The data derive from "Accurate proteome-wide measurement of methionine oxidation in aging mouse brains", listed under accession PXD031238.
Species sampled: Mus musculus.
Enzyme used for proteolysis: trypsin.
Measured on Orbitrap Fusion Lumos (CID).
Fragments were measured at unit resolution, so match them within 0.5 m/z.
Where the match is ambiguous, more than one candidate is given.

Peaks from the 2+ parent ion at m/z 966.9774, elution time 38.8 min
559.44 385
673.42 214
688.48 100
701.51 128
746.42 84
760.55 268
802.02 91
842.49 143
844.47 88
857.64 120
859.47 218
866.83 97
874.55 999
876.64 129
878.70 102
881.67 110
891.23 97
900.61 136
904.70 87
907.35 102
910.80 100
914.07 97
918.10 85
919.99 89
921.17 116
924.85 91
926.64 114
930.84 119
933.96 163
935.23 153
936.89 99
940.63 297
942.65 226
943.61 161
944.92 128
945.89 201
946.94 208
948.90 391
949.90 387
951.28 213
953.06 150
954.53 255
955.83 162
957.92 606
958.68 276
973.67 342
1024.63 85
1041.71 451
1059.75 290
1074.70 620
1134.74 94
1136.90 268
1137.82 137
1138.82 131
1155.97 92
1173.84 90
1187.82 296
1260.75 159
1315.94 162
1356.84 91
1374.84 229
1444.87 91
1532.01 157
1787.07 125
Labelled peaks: y5 (559.44), y6 (673.42), y7 (760.55), y8 (874.55), y9 (973.67), y10 (1074.70), y11 (1187.82), y12 (1315.94), y13 (1444.87), y14 (1532.01), y16++ (866.83), b7 (746.42), b8 (859.47), b10 (1059.75), b11 (1173.84), b12 (1260.75), b13 (1374.84), b17 (1787.07), b8-NH3 (842.49), b9-H2O (942.65), b10-H2O (1041.71), b13-H2O (1356.84), y8-NH3 or y16-H2O++ (857.64), prec-H2O++ (957.92)
Call: SNSLSEQLTVNSNPDTVK
Estimated confidence: confident
Elemental formula: C79H133N23O33
Calculated mass: 1931.9436 Da
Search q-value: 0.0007
From protein: FK506-binding protein 15 (Fkbp15, Q6P9Q6)
Protein positions: 342-359
Stretches of unproven order: S1-N2, S3-L4, P14-V17